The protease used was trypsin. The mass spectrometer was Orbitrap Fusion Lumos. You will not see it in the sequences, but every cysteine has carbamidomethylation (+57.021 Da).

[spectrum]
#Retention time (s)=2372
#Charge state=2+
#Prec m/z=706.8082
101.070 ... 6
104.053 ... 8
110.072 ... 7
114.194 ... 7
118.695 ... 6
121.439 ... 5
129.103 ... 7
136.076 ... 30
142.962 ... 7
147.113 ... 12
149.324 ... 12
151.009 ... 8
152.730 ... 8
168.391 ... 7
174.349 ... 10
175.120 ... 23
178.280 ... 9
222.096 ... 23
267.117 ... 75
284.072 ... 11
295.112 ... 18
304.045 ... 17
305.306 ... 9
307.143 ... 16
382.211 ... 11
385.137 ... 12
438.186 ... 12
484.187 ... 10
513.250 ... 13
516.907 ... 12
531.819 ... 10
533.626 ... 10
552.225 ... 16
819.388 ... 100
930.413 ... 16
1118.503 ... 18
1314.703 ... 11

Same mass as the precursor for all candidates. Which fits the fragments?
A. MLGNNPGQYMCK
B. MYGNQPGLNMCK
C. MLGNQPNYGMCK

B.

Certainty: firm
Labelled peaks: immonium Q (101.07); immonium M (104.05); y1-H2O (129.10); immonium Y (136.08); y1 (147.11); a2 (267.12); b2 (295.11); y2 (307.14); int(PGLN) (382.21); y3 (438.19); int(PGLNM) (513.25); y4 (552.23); y7 (819.39); y8-NH3 (930.41); y10 (1118.50)